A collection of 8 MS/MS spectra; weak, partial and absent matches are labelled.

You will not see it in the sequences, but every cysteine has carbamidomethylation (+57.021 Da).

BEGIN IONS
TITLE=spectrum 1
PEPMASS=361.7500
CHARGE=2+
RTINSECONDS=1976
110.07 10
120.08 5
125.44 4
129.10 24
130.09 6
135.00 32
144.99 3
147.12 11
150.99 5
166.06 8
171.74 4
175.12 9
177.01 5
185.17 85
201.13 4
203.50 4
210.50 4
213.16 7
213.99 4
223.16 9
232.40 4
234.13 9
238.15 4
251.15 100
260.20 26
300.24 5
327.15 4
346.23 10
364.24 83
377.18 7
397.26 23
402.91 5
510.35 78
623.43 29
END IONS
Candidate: VILHLK
How sure: 65%
Also possible: VILHIK [25%]
These differ only by I and L, which have the same mass.
Peak assignments, assuming the first:
147.12  y1
260.20  y2
397.26  y3
510.35  y4
623.43  y5
213.16  b2
129.10  y1-H2O
130.09  y1-NH3
185.17  a2
223.16  internal-LH-CO
251.15  internal-LH
364.24  internal-ILH
110.07  imm(H)

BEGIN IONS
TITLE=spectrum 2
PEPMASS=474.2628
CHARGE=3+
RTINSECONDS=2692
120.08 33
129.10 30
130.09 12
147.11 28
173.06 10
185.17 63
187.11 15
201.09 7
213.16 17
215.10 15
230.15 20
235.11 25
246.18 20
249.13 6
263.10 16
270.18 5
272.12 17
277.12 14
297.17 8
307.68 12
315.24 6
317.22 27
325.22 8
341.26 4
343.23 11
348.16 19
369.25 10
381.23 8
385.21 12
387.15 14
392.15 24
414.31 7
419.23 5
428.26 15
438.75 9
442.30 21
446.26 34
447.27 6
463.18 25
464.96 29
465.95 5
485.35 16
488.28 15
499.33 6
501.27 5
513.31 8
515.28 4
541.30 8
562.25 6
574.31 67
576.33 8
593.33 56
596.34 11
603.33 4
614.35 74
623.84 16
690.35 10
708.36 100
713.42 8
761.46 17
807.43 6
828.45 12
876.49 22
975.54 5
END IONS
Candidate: TKLVGDVDFEAVK
How sure: 99%
Theoretical neutral mass: 1419.7609 Da
Intensity explained: 76%
Bond coverage: 11 of 12
Source protein: Bifunctional methylenetetrahydrofolate dehydrogenase/cyclohydrolase 2, mitochondrial (MTHFD2L, Q9H903)
Residues whose order the peaks leave open: T1-K2
Peak assignments:
147.11  y1
246.18  y2
317.22  y3
446.26  y4
593.33  y5
297.17  y5 2+
708.36  y6
807.43  y7
230.15  b2
343.23  b3
442.30  b4
499.33  b5
614.35  b6
307.68  b6 2+
713.42  b7
828.45  b8
129.10  y1-H2O
130.09  y1-NH3
428.26  y4-H2O
690.35  y6-H2O
325.22  b3-H2O
596.34  b6-H2O
315.24  a3
414.31  a4
173.06  internal-GD
185.17  internal-LV-CO
187.11  internal-DV-CO
201.09  internal-EA
213.16  internal-LV
215.10  internal-DV
235.11  internal-DF-CO
249.13  internal-FE-CO
263.10  internal-DF
270.18  internal-LVG
272.12  internal-VGD
277.12  internal-FE
341.26  internal-KLV
348.16  internal-FEA
385.21  internal-LVGD
387.15  internal-GDVD
392.15  internal-DFE
463.18  internal-DFEA
120.08  imm(F)

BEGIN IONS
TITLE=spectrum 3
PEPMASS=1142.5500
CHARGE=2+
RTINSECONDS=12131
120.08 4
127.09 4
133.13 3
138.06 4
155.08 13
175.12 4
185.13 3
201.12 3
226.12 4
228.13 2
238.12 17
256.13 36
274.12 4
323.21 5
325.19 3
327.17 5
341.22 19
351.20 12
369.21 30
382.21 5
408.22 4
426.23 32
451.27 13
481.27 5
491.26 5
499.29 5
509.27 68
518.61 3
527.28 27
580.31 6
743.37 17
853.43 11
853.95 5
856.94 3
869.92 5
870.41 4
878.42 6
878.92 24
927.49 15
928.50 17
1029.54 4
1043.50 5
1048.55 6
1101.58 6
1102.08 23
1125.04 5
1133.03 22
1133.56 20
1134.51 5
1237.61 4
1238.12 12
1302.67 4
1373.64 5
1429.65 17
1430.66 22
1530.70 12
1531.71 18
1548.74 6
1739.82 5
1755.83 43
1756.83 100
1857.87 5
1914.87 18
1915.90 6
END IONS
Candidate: [+42.0106]-GGTLGTPQTGSENDALYEYLR
How sure: 90%
Theoretical neutral mass: 2283.0655 Da
Intensity explained: 25%
Bond coverage: 8 of 20
Source protein: Tetranectin (CLEC3B, P05452)
Residues whose order the peaks leave open: G1-T6, P7-Q8, G10-D14, A15-L16, Y19-L20
Peak assignments:
175.12  y1
451.27  y3
580.31  y4
743.37  y5
927.49  y7
1429.65  y12
1530.70  y13
1755.83  y15
878.42  y15 2+
1133.56  prec-H2O 2+
928.50  y7 13C
1430.66  y12 13C
1531.71  y13 13C

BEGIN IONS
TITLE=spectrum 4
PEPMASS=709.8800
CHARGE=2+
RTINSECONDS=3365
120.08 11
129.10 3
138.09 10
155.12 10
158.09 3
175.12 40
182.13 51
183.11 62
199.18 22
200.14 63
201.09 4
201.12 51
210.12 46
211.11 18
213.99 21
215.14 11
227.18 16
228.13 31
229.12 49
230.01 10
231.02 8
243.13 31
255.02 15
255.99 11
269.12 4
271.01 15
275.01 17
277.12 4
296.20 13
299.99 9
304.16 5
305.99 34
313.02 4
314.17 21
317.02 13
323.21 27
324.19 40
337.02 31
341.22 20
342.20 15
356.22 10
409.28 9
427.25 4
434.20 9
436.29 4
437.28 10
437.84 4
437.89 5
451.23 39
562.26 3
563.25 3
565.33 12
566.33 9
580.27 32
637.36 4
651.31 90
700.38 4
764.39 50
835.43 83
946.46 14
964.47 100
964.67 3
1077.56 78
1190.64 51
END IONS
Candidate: QVILEALAEFER with an M+1 precursor
How sure: 75%
Also possible: Q[+0.9840]VILEALAEFER [15%]
The extra dalton could be deamidation or an isotope peak.
Source protein: Astacin-like metalloendopeptidase (ASTL, Q6HA08)
Peak assignments, assuming the first:
175.12  y1
304.16  y2
451.23  y3
580.27  y4
651.31  y5
764.39  y6
835.43  y7
964.47  y8
1077.56  y9
1190.64  y10
228.13  b2
341.22  b3
158.09  y1-NH3
434.20  y3-NH3
562.26  y4-H2O
946.46  y8-H2O
210.12  b2-H2O
211.11  b2-NH3
323.21  b3-H2O
324.19  b3-NH3
436.29  b4-H2O
437.28  b4-NH3
565.33  b5-H2O
200.14  a2
700.38  prec-H2O 2+
199.18  internal-IL-CO
201.09  internal-EA
215.14  internal-LE-CO
227.18  internal-IL
243.13  internal-LE
277.12  internal-EF
314.17  internal-LEA
356.22  internal-ILE
427.25  internal-ILEA
120.08  imm(F)

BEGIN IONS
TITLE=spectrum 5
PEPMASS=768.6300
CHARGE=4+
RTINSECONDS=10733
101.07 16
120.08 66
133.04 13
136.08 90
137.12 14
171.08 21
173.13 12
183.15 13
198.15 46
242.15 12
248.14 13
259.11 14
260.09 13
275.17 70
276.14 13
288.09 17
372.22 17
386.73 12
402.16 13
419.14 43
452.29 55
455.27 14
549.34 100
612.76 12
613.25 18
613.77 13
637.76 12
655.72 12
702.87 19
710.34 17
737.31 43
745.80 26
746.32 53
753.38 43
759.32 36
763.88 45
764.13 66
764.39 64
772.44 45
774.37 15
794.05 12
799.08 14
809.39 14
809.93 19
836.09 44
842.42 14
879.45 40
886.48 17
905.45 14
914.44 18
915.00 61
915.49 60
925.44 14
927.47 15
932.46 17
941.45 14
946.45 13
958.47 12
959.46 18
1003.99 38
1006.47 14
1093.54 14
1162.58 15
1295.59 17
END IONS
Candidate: Q[+0.9840]FCLQNAQHDPLLTGVSSSTNPFRPQK
How sure: 25%
Also possible: QFCLQN[+0.9840]AQHDPLLTGVSSSTNPFRPQK [25%]; QFCLQ[+0.9840]NAQHDPLLTGVSSSTNPFRPQK [20%]; QFCLQNAQ[+0.9840]HDPLLTGVSSSTNPFRPQK [15%]
The fragments leave the site open.
Peak assignments, assuming the first:
275.17  y2
372.22  y3
772.44  y6
386.73  y6 2+
886.48  y7
702.87  y13 2+
753.38  y14 2+
809.93  y15 2+
915.00  y17 2+
932.46  y25 3+
259.11  b2-H2O
260.09  b2-NH3
419.14  b3-H2O
613.25  b10-H2O 2+
764.13  prec-H2O 4+
101.07  imm(Q)
120.08  imm(F)
133.04  imm(C(cam))

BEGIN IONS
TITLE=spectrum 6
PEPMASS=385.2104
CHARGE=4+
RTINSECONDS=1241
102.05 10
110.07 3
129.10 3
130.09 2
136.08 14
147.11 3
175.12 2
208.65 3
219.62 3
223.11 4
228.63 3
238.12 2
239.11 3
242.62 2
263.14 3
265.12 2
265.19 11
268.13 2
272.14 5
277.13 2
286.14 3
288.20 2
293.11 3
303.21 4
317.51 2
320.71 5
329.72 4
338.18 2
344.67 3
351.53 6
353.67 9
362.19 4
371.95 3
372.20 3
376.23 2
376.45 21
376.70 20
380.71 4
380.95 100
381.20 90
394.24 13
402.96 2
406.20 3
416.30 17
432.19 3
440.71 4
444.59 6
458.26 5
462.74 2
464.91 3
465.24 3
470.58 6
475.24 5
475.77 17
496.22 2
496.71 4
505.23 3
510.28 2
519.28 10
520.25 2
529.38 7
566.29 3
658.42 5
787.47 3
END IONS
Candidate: KKDESYEELLRK
How sure: 99%
Theoretical neutral mass: 1536.8148 Da
Intensity explained: 72%
Bond coverage: 10 of 11
Source protein: Titin (TTN, Q8WZ42)
Residues whose order the peaks leave open: D3-E4
Peak assignments:
147.11  y1
303.21  y2
416.30  y3
208.65  y3 2+
529.38  y4
265.19  y4 2+
658.42  y5
329.72  y5 2+
787.47  y6
394.24  y6 2+
475.77  y7 2+
317.51  y7 3+
519.28  y8 2+
470.58  y11 3+
129.10  b2 2+
440.71  b7 2+
505.23  b8 2+
130.09  y1-NH3
320.71  y5-H2O 2+
510.28  y8-H2O 2+
242.62  b4-NH3 2+
286.14  b5-NH3 2+
432.19  b7-NH3 2+
496.22  b8-H2O 2+
496.71  b8-NH3 2+
380.71  prec-H2O 4+
380.95  prec-NH3 4+
265.12  internal-YE-CO
293.11  internal-YE
102.05  imm(E)
136.08  imm(Y)
381.20  prec-NH3 4+ 13C

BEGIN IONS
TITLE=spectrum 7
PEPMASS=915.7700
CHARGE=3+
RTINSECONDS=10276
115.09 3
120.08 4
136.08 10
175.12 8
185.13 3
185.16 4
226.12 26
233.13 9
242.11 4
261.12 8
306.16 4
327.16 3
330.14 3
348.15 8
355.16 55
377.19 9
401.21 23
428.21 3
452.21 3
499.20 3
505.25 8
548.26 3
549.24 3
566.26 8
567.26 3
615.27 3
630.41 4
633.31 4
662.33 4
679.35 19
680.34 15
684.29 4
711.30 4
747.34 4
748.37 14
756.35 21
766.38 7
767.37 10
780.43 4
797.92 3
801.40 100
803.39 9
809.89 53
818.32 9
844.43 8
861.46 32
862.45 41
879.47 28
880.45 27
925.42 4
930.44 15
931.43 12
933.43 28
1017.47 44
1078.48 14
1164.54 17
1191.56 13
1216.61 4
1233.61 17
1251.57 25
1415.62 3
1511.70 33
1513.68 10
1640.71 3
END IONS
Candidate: NHNSLLSLPQEPYSFSEPAQQAMR with an M+1 precursor
How sure: 90%
Theoretical neutral mass: 2743.3024 Da
Intensity explained: 74%
Bond coverage: 16 of 23
Source protein: Lysosomal alpha-glucosidase (GAA, P10253)
Residues whose order the peaks leave open: N1-L5, P9-Q10, P12-Y13, P18-A19
Peak assignments:
175.12  y1
306.16  y2
377.19  y3
505.25  y4
633.31  y5
801.40  y7
401.21  y7 2+
930.44  y8
1017.47  y9
1164.54  y10
1251.57  y11
1511.70  y13
756.35  y13 2+
1640.71  y14
933.43  y16 2+
566.26  b5
679.35  b6
766.38  b7
879.47  b8
1233.61  b11
747.34  y13-H2O 2+
548.26  b5-H2O
549.24  b5-NH3
662.33  b6-NH3
748.37  b7-H2O
861.46  b8-H2O
862.45  b8-NH3
1216.61  b11-NH3
226.12  internal-PQ
233.13  internal-PY-CO
261.12  internal-PY
330.14  internal-PYS-H2O
348.15  internal-PYS
355.16  internal-PQE
452.21  internal-PQEP
615.27  internal-PQEPY
711.30  internal-PYSFSE
120.08  imm(F)
136.08  imm(Y)

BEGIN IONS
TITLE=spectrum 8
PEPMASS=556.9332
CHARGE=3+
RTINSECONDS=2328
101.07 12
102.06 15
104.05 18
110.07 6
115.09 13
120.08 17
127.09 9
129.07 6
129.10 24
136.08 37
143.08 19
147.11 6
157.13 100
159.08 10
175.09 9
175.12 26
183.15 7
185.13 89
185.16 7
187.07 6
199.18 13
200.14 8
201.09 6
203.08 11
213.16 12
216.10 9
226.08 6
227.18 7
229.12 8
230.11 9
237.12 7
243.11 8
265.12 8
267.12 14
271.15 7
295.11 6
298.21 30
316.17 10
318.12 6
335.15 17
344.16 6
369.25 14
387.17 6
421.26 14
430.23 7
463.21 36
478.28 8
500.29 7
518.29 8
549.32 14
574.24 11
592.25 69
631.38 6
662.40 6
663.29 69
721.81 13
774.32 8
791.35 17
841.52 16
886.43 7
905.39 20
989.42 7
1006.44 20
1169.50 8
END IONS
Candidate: ALLAMYTNQAEQCR
How sure: 99%
Theoretical neutral mass: 1667.7760 Da
Intensity explained: 72%
Bond coverage: 12 of 13
Source protein: Signal recognition particle subunit SRP72 (SRP72, O76094)
Residues whose order the peaks leave open: A1-L2
Peak assignments:
175.12  y1
335.15  y2
463.21  y3
592.25  y4
663.29  y5
791.35  y6
905.39  y7
1006.44  y8
1169.50  y9
185.13  b2
298.21  b3
369.25  b4
500.29  b5
318.12  y2-NH3
574.24  y4-H2O
774.32  y6-NH3
989.42  y8-NH3
157.13  a2
175.09  internal-AM-CO
199.18  internal-LL-CO
201.09  internal-AE
203.08  internal-AM
216.10  internal-TN
227.18  internal-LL
237.12  internal-YT-CO
243.11  internal-NQ
265.12  internal-YT
267.12  internal-MY-CO
295.11  internal-MY
316.17  internal-LAM
344.16  internal-TNQ
101.07  imm(Q)
102.06  imm(E)
104.05  imm(M)
136.08  imm(Y)

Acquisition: The origin of the sample is Homo sapiens. Protein cleavage by trypsin. Ions fragmented via HCD.